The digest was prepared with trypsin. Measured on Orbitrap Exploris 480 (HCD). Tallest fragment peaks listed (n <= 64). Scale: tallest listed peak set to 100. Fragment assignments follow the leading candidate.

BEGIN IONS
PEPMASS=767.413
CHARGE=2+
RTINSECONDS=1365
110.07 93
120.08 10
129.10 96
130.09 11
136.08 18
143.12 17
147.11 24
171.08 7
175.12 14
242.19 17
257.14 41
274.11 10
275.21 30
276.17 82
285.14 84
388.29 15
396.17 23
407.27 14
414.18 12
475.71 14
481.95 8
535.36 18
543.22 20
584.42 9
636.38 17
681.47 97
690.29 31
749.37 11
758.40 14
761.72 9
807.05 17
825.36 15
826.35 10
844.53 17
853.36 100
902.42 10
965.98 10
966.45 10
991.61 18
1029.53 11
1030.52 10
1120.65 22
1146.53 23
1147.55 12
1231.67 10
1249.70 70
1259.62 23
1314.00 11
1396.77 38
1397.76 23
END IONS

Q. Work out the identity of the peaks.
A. 110.07 imm H; 120.08 imm F; 129.10 y1-H2O; 130.09 y1-NH3; 136.08 imm Y; 147.11 y1; 242.19 int IK; 257.14 a2; 275.21 y2; 285.14 b2; 388.29 y3; 396.17 b3-H2O; 407.27 int PPVI; 414.18 b3; 475.71 b7++; 535.36 int PPVIK; 543.22 b4; 584.42 y5; 681.47 y6; 690.29 b5; 758.40 p-H2O++; 825.36 a6; 844.53 y7; 853.36 b6; 991.61 y8; 1120.65 y9; 1146.53 b9; 1231.67 y10-H2O; 1249.70 y10; 1259.62 b10; 1396.77 y11

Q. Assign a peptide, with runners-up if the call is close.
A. {"HFEEFYPPVIKK": 0.99}